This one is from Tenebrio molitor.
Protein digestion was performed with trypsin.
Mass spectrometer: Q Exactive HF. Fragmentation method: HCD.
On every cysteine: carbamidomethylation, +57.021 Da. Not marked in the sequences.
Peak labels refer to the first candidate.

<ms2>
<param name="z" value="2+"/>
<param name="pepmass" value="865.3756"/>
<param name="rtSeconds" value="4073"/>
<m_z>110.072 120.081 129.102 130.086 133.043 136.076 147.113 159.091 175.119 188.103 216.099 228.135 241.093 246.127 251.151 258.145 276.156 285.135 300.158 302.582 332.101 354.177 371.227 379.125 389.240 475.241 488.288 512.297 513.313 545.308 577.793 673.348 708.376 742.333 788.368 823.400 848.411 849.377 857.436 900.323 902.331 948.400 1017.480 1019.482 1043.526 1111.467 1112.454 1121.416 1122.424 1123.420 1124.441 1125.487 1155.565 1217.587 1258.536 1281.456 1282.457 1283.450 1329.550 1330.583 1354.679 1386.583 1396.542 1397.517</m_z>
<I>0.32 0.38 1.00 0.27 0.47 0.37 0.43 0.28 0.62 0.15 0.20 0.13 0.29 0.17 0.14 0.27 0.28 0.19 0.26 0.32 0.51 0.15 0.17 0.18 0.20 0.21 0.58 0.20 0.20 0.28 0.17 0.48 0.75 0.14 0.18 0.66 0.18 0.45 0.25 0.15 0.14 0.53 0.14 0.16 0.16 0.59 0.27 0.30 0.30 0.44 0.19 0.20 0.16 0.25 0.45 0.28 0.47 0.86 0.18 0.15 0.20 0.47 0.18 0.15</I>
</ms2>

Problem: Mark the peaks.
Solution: 175.119 is y1 +R | 513.313 is y5 | 673.348 is y6 +C | 788.368 is y7 +D | 948.400 is y8 +C | 1111.467 is y9 +Y | 1258.536 is y10 +F | 1329.550 is y11 +A | 1386.583 is y12 +G | 216.099 is b2 +NT | 188.103 is a2 | 120.081 is immonium F | 133.043 is immonium C(cam) | 136.076 is immonium Y

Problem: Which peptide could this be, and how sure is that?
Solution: {"NTQGAFYCDCPAGLR": "99%"}